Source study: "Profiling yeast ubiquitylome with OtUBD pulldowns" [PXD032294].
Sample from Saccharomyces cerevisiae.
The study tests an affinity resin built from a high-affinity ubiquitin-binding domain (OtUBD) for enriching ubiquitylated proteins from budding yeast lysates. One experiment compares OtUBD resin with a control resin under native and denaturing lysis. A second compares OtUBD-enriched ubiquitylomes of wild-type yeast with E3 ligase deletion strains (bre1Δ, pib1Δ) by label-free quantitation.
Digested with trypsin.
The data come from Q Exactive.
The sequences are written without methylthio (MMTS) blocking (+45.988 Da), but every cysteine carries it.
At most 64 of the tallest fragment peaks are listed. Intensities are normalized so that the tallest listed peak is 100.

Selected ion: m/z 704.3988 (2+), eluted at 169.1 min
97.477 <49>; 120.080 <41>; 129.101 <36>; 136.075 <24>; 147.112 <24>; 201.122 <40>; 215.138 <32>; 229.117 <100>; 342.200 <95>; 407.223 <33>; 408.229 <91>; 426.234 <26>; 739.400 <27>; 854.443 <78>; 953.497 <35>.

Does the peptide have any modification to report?
No, none to report.

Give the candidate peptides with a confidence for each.
IDLLVDLFQGFK, probability 0.99

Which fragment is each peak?
120.080 -> immonium F, 129.101 -> y1-H2O, 147.112 -> y1, 201.122 -> a2, 229.117 -> b2, 342.200 -> b3, 739.400 -> y6, 854.443 -> y7, 953.497 -> y8

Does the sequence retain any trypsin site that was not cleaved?
None.

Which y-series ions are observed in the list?
y1, y6, y7 and y8.

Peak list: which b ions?
b2 and b3.

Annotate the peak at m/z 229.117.
mz=229.117; ion=b2; description=the first 2 residues (ID), charge 1+